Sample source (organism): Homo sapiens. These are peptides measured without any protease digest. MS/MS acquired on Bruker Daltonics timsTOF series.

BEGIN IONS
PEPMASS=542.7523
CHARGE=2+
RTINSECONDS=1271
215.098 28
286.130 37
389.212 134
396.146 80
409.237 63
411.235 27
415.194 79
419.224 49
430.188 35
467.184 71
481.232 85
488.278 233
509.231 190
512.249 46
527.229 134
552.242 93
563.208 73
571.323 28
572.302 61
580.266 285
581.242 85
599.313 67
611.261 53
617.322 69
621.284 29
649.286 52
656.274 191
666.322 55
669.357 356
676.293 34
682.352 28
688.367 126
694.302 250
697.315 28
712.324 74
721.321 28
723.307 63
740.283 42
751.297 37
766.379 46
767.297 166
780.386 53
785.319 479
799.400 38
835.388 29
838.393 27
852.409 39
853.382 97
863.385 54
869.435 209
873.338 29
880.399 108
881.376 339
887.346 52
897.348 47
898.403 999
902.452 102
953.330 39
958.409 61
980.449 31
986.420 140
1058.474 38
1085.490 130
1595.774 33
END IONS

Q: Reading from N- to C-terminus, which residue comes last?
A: That is tryptophan (W).

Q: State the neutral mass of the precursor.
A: The value is 1083.490 Da, the product of (m/z − 1.00728) and 2.

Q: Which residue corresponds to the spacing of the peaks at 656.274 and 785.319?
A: The step is 129.045; glutamate (E) has residue mass 129.043 and matches it.

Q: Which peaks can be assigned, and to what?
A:
527.229	y4
656.274	y5 +E
785.319	y6 +E
898.403	y7 +I
766.379	b7
880.399	b8 +N
509.231	y4-H2O
767.297	y6-H2O
881.376	y7-NH3
980.449	y8-NH3
411.235	b4-H2O
863.385	b8-NH3
852.409	a8
396.146	internal-EEH
467.184	internal-EEHA

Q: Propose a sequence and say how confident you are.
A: SVIEEHANW
Certainty: almost certain
Probable second peptide in the scan: DVAEPYKVY/2 at m/z 542.27, with b2 215.098, y3 409.237, y4 572.302, y5 669.357, y7 869.435, b8 902.452